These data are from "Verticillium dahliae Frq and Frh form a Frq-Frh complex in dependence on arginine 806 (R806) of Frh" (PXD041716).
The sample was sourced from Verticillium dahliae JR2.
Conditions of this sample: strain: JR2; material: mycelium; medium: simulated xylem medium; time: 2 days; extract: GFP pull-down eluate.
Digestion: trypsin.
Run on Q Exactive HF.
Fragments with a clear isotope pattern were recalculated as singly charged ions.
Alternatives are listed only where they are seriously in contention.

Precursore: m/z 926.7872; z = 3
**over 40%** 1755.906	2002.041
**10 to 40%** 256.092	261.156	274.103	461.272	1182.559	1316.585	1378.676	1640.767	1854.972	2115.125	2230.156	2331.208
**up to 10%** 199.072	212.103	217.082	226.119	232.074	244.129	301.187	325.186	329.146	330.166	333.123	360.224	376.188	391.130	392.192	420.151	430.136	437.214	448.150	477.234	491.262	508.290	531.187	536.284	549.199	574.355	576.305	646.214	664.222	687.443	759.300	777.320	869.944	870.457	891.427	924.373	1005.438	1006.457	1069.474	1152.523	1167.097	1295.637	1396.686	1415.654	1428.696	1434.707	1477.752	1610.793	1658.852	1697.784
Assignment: unknown
Measured neutral mass: 2777.340 Da